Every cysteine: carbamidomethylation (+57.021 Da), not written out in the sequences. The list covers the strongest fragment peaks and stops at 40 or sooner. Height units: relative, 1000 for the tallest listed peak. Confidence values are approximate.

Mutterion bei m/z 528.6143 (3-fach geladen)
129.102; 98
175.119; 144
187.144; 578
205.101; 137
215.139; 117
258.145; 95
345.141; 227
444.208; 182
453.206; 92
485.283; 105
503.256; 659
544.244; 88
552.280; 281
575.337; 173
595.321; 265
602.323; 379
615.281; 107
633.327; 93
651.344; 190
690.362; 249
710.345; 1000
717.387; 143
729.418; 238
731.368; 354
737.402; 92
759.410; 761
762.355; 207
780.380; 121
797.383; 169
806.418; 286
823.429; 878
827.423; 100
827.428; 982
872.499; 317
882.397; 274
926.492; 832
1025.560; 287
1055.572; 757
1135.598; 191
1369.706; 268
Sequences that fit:
* TLSEQVVHDSLVEK	0.90
PTMs: none
Elemental formula: C68H114N18O25
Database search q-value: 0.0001
Organism: Chlamydomonas reinhardtii
Peak identities:
129.102; 98 <y1-H2O>
175.119; 144 <?>
187.144; 578 <a2>
205.101; 137 <?>
215.139; 117 <b2>
258.145; 95 <y2-H2O>
345.141; 227 <int SEQ>
444.208; 182 <int SEQV>
453.206; 92 <int HDSL>
485.283; 105 <?>
503.256; 659 <?>
544.244; 88 <?>
552.280; 281 <?>
575.337; 173 <y5>
595.321; 265 <?>
602.323; 379 <?>
615.281; 107 <?>
633.327; 93 <y11-NH3(2+)>
651.344; 190 <?>
690.362; 249 <y6>
710.345; 1000 <?>
717.387; 143 <?>
729.418; 238 <?>
731.368; 354 <?>
737.402; 92 <?>
759.410; 761 <?>
762.355; 207 <?>
780.380; 121 <?>
797.383; 169 <?>
806.418; 286 <?>
823.429; 878 <?>
827.423; 100 <y7>
827.428; 982 <?>
872.499; 317 <?>
882.397; 274 <?>
926.492; 832 <y8>
1025.560; 287 <y9>
1055.572; 757 <?>
1135.598; 191 <y10-H2O>
1369.706; 268 <y12>

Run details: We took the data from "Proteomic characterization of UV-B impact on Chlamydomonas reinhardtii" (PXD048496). The sample was taken from Chlamydomonas reinhardtii. The sample: material: cells, membrane-enriched pellet; treatment: UV-B; time: 16 h; medium: High Salt Medium. The sample was digested using trypsin. The experiment used Q Exactive HF as its mass spectrometer.